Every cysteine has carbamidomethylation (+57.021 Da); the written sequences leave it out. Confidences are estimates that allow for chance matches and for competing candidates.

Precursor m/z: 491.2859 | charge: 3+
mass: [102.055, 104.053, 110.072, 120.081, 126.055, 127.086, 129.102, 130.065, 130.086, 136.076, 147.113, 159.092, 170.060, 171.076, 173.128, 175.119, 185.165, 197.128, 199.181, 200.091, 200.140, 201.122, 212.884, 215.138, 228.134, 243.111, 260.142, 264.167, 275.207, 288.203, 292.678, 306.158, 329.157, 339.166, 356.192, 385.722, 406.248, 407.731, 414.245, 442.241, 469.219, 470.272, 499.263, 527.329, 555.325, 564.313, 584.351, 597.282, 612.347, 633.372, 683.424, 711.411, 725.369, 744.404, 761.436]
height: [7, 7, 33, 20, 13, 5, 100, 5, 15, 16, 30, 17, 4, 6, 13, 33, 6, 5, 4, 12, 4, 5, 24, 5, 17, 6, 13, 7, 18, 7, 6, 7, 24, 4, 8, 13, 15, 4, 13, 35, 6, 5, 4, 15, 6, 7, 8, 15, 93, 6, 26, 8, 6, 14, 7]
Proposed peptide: GRDLIGVQNLMKK 0.99
PTMs: none
Bonds covered: 9 of 12
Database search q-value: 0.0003
Measured neutral mass: 1470.836 Da
Assignments: 104.053 (imm(M)) | 129.102 (y1-18) | 130.086 (y1-17) | 147.113 (y1) | 275.207 (y2) | 329.157 (b3) | 356.192 (int QNL) | 406.248 (y3) | 414.245 (a4) | 442.241 (b4) | 527.329 (a5) | 555.325 (b5) | 584.351 (a6) | 612.347 (b6) | 633.372 (y5) | 683.424 (a7) | 711.411 (b7) | 744.404 (y6-17) | 761.436 (y6)

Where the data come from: Material from Dreissena polymorpha was analysed. Protein digestion was performed with trypsin. Spectrometer: Q Exactive HF.